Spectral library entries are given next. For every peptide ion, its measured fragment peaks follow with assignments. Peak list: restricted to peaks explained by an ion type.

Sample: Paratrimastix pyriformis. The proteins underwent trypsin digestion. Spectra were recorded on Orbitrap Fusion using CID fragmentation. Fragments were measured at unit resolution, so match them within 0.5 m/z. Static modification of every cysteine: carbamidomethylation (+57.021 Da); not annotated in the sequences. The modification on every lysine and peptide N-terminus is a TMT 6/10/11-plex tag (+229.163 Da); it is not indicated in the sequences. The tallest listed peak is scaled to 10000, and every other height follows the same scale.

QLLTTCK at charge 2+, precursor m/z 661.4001
330.28 2205 (a1)
358.28 7901 (b1 or y1-H2O)
471.32 6779 (b2)
536.30 9191 (y2)
584.37 8366 (b3)
652.58 8741 (parent-H2O^2+)
685.44 3342 (b4)
738.43 9625 (y4)
786.35 2885 (b5)
851.48 8577 (y5)
964.64 10000 (y6)
How sure: very strong

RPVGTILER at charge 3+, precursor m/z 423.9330
158.14 618 (y1-NH3)
175.17 3254 (y1)
304.19 434 (y2)
370.67 975 (b5^2+)
417.30 1759 (y3)
418.08 2278 (parent-H2O^3+)
483.91 4053 (b7^2+)
530.28 1044 (y4)
548.44 10000 (b8^2+)
565.27 541 (b3-NH3)
631.34 413 (y5)
688.32 1089 (y6)
689.38 618 (y6 isotope)
How sure: very strong

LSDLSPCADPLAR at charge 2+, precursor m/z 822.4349
315.28 148 (a1)
343.32 262 (b1)
430.27 175 (b2)
438.37 180 (y4-H2O)
439.32 413 (y4-NH3)
456.28 8486 (y4)
457.16 605 (y4 isotope)
545.26 2764 (b3)
546.16 143 (b3 isotope)
658.32 762 (b4)
727.43 287 (b5-H2O)
745.42 1635 (b5)
813.53 656 (parent-H2O^2+)
899.59 941 (y8)
986.40 637 (y9)
1073.61 246 (b8)
1099.76 2688 (y10)
1170.71 282 (b9-H2O)
1188.69 10000 (b9)
1189.53 1163 (b9 isotope)
1214.68 246 (y11)
1301.75 743 (y12)
1469.91 305 (b12)
How sure: very strong